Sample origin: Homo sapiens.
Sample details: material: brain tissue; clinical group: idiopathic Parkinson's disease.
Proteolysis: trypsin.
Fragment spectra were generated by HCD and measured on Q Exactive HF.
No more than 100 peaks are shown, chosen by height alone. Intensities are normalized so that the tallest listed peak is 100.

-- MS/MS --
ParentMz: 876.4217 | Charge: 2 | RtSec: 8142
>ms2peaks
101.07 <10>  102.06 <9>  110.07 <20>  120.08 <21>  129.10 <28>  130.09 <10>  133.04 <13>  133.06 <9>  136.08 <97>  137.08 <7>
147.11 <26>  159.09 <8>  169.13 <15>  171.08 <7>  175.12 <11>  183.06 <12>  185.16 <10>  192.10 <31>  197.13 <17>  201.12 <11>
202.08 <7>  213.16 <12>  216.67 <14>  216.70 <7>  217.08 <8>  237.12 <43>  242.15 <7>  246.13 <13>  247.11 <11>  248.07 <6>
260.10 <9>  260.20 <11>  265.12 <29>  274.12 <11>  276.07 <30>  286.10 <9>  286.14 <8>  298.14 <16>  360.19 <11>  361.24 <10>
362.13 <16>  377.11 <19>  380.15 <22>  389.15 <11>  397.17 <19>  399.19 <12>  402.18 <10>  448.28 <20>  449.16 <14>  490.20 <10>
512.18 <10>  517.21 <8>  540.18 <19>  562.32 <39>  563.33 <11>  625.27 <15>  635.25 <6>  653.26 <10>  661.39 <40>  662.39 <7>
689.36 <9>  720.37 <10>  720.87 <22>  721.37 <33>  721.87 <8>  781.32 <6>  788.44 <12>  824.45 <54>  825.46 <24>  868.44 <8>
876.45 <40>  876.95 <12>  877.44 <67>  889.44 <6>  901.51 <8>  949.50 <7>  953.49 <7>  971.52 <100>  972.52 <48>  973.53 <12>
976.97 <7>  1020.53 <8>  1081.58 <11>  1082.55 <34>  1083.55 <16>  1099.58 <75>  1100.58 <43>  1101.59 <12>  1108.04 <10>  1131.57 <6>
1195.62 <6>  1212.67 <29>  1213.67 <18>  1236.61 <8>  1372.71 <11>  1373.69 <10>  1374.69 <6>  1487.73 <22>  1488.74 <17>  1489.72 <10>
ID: YTDC[+57.0215]LQFYVNSTLK
ID confidence: firm, 99%
Competing matches: nothing close
Modifications: carbamidomethylation on C4 | Formula: C79H118N18O25S | Source protein: Reticulon-1 (RTN1, Q16799) | Protein positions: 675-688 | Precursor neutral mass: 1750.829 Da | Stretches of unproven order: Y1-T2
Peaks accounted for:
y1 147.11
y2 260.20
y3 361.24
y4 448.28
y5 562.32
y6 661.39
y7 824.45
y8 971.52
y9 1099.58
y10 1212.67
y12 1487.73
b2 265.12
b3 380.15
b4 540.18
b5 653.26
b6 781.32
y1-H2O 129.10
y1-NH3 130.09
y9-H2O 1081.58
y9-NH3 1082.55
b2-H2O 247.11
b3-H2O 362.13
b5-H2O 635.25
a2 237.12
a4 512.18
a5 625.27
int NS 202.08
int TD 217.08
int LQ 242.15
int C[+57.0215]L-CO 246.13
int DC[+57.0215]-CO 248.07
int C[+57.0215]L 274.12
int DC[+57.0215] 276.07
int TDC[+57.0215] 377.11
int DC[+57.0215]L 389.15
int C[+57.0215]LQ 402.18
int TDC[+57.0215]L 490.20
int DC[+57.0215]LQ 517.21
immonium Q 101.07
immonium F 120.08
immonium C(cam) 133.04
immonium Y 136.08
immonium Y M+1 137.08
y5 M+1 563.33
y6 M+1 662.39
y7 M+1 825.46
y8 M+1 972.52
y8 M+2 973.53
y9-NH3 M+1 1083.55
y9 M+1 1100.58
y9 M+2 1101.59
y10 M+1 1213.67
y12 M+1 1488.74